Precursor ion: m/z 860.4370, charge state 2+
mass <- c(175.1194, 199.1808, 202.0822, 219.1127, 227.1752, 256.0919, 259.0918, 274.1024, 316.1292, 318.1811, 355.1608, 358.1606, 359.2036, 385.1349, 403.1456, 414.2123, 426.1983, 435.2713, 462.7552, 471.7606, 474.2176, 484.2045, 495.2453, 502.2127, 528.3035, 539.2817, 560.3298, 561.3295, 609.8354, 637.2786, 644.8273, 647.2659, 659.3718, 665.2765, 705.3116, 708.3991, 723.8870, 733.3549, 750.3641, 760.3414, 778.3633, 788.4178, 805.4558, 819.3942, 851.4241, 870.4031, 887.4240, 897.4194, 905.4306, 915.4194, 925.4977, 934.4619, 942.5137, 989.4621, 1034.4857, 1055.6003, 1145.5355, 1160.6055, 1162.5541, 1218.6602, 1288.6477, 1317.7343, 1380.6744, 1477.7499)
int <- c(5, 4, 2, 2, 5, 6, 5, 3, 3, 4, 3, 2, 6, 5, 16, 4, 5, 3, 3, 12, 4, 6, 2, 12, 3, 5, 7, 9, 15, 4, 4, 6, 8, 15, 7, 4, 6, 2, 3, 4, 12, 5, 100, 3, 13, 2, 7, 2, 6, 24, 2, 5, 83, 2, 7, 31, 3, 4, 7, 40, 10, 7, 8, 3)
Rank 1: GSEEVYIHPSSVLFR
Est. probability: 99%
Molecular formula: C78H118N20O24
Precursor error: -1.9 ppm
Intensity explained: 78%
Neutral mass: 1718.859 Da
Order taken from the database: G1-S2, S10-V12, L13-F14
Ions assigned:
- 175.1194: y1
- 256.0919: b3-H2O
- 259.0918: internal-EE
- 274.1024: b3
- 358.1606: internal-EEV
- 385.1349: b4-H2O
- 403.1456: b4
- 414.2123: internal-YIH
- 435.2713: y3
- 462.7552: y8-H2O²⁺
- 471.7606: y8²⁺
- 474.2176: a5
- 484.2045: b5-H2O
- 502.2127: b5
- 528.3035: y9²⁺
- 609.8354: y10²⁺
- 637.2786: a6
- 647.2659: b6-H2O
- 659.3718: y11²⁺
- 665.2765: b6
- 708.3991: y6
- 723.8870: y12²⁺
- 750.3641: a7
- 778.3633: b7
- 788.4178: y13²⁺
- 805.4558: y7
- 851.4241: precursor-H2O²⁺
- 887.4240: a8
- 915.4194: b8
- 925.4977: y8-NH3
- 942.5137: y8
- 1055.6003: y9
- 1218.6602: y10
- 1317.7343: y11
- 1380.6744: b13-H2O

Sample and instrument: Taxon: Arabidopsis thaliana. Affinity purification coupled to mass spectrometry in Arabidopsis cell suspension cultures was used to define the composition of the outer kinetochore KMN complex in plants. DSN1, CSM1 (N- and C-terminal GSrhino fusions) and KNL1 (N-terminal fusion) served as baits, each purified in triplicate. Interactors were filtered against a large control AP-MS dataset of non-related baits. Recorded for this sample: material: cell suspension culture; extract: GSrhino affinity purification, on-bead digest. The digest was prepared with trypsin. Measurements were performed with Q Exactive as the instrument.